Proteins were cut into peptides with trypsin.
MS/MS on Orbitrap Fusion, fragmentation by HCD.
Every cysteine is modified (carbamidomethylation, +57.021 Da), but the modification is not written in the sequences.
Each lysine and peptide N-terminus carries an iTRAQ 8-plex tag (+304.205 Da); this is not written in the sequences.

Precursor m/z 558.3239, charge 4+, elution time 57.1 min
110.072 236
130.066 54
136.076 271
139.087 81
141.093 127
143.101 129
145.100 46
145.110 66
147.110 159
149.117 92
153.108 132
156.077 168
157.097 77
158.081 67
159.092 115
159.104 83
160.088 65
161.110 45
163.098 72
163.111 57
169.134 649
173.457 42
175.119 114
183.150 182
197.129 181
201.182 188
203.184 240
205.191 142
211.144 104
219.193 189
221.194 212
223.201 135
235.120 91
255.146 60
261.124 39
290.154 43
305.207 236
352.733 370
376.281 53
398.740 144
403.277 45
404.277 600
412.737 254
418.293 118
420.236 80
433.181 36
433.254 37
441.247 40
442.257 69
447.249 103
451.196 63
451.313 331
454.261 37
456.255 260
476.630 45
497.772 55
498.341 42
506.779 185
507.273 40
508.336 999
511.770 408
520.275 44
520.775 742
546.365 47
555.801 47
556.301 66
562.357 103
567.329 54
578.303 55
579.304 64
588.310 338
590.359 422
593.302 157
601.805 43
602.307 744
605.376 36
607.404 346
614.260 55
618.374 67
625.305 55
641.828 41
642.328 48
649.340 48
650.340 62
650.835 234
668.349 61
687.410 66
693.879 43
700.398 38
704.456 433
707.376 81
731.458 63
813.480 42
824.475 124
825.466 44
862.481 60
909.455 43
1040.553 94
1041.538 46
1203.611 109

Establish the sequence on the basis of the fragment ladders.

Precursor m/z = 558.3239, charge = 4+, neutral mass = 2229.266 Da.

y series from the C-terminal end, starting value H2O + H+ (19.018):
y1 451.313: +432.295 = K(+304.21)
y2 508.336: +57.023 = G
y3 607.404: +99.068 = V
y4 704.456: +97.052 = P
The gap from the last y ion to the whole peptide (MH+) is 1525.82, which corresponds to an open gap

b series (read from the N-terminus; start 1.007, a proton):
b1 404.277: +403.270 = V with the terminal +304.21
b2 590.359: +186.082 = W
b3 687.410: +97.051 = P
b4 824.475: +137.065 = H
b6 1040.553: +216.078 = maybe D + T, or E + S; order not shown
b7 1203.611: +163.058 = Y

Given the precursor mass, the b ion at 1203.611 and the y ion at 704.456 break bonds that are 323.21 apart: an open gap

What the steps support is VWPH[216.078 Da]Y[323.21 Da]PVGK; they leave the rest open.

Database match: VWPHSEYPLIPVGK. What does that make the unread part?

The gap of 216.078 is SE, calculated 216.075.
The gap of 323.21 is PLI, calculated 323.221.
Whole peptide: calculated 2229.277 Da, measured 2229.266.

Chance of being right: 99%
Peak labels:
110.072,Imm-H
136.076,Imm-Y
157.097,int(VG)
159.092,Imm-W
169.134,int(PV-CO)
183.150,int(PL-CO)
197.129,int(PV)
211.144,int(PL)
235.120,int(PH)
261.124,int(YP)
352.733,y4++
376.281,a1+
404.277,b1+
412.737,b4++
447.249,b5-H2O++
451.313,y1+
456.255,b5++
508.336,y2+
511.770,b6-H2O++
520.775,b6++
562.357,a2+
590.359,b2+
593.302,b7-H2O++
602.307,b7++
607.404,y3+
641.828,b8-H2O++
642.328,b8-H2O++ isotope
650.835,b8++
687.410,b3+
704.456,y4+
707.376,b9++
824.475,b4+
1040.553,b6+
1203.611,b7+